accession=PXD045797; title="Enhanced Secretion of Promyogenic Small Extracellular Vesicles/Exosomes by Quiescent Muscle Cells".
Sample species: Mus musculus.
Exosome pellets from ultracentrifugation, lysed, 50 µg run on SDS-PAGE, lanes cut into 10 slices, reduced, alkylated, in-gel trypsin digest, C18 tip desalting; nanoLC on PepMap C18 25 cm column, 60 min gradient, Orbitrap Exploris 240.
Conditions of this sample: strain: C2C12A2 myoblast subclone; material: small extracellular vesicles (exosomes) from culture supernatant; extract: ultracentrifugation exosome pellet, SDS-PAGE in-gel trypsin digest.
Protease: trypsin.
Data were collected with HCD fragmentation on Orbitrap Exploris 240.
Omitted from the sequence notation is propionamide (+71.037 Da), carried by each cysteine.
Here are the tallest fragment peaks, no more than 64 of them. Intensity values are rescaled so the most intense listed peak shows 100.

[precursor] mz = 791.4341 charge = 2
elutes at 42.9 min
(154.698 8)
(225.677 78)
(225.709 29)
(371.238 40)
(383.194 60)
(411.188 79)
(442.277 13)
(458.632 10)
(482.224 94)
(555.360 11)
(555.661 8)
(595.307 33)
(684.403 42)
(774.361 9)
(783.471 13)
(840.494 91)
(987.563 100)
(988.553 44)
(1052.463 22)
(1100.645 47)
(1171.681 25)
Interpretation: (pyro)-QEGLALFGVELAPVR
P(correct): 0.99
Could also be: none
Mods: cyclisation to pyroglutamate on the N-terminus
Molecular formula: C73H116N18O21
Theoretical neutral mass: 1580.8562 Da
Explained intensity: 76%
Bond coverage: 9 of 14
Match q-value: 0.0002
Protein match: Pre-B-cell leukemia transcription factor-interacting protein 1 (Pbxip1, Q3TVI8)
Position in protein: 593-607
Taxon: Mus musculus
Order not fixed by the main ion series: Q1-L4, P13-R15
Peak annotations: 987.563: y9, 482.224: b5, 840.494: y8, 411.188: b4, 383.194: a4, 1100.645: y10, 684.403: y6, 371.238: y3, 595.307: b6, 1171.681: y11, 442.277: y4, 783.471: y7, 555.360: y5